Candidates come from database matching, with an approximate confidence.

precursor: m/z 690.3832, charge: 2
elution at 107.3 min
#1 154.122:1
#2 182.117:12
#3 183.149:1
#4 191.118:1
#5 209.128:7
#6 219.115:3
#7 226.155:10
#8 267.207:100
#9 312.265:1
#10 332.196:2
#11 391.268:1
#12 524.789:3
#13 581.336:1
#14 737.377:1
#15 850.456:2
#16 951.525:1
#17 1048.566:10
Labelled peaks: 191.118 is a2, 219.115 is b2, 332.196 is b3, 524.789 is y9++, 581.336 is y10++, 737.377 is y6, 850.456 is y7, 951.525 is y8, 1048.566 is y9
Rank 1: AFLPTLVDVYNK
Chance of being right: 0.90
Could also be: nothing close
Molecular formula: C66H102N14O18
Calculated monoisotopic mass: 1378.7497 Da
Precursor mass error: +1.6 ppm
Bonds covered: 5 of 11
Precursor neutral mass: 1378.752 Da

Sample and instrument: Recorded for this sample: organism: Hordeum vulgare; strain: Golden Promise; material: embryo; extract: phosphopeptide enrichment (HAMMOC, titania). Digestion protease: trypsin. The peptides were measured on TripleTOF 5600.